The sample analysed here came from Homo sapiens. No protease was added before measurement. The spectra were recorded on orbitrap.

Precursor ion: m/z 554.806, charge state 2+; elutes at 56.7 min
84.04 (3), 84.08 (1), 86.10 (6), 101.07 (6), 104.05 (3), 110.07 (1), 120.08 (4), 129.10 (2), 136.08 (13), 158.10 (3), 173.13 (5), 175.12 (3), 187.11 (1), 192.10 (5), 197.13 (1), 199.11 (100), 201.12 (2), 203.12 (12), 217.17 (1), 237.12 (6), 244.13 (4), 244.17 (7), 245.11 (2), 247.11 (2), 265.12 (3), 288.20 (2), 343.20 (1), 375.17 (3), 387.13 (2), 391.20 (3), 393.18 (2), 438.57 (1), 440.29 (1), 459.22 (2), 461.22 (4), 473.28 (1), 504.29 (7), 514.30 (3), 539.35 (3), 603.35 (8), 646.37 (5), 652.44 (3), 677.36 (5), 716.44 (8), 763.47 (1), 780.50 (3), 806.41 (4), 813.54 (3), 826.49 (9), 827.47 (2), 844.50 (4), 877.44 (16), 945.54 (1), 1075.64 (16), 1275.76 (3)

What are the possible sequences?
YTQLVLM(+15.99)PK
Confidence: 0.99
Not ruled out: none found

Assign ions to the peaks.
y2 at 244.17, y3 at 391.20, y4 at 504.29, y5 at 603.35, y6 at 716.44, y7 at 844.50, y8 at 945.54, y8 2+ at 473.28, b2 at 265.12, b3 at 393.18, y1-H2O at 129.10, y4-CH4SO at 440.29, y5-CH4SO at 539.35, y6-CH4SO at 652.44, y7-CH4SO at 780.50, y7-NH3 at 827.47, b2-H2O at 247.11, b3-H2O at 375.17, a2 at 237.12, int TQL at 343.20, imm. Q-NH3 at 84.04, imm. K-NH3 at 84.08, imm. L/I at 86.10, imm. Q at 101.07, imm. M at 104.05, imm. Y at 136.08

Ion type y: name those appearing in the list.
y2, y3, y4, y5, y6, y7 and y8.

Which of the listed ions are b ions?
b2 and b3.

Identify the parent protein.
Scavenger receptor class B member 1 (SCARB1, Q8WTV0), residues 431 to 439.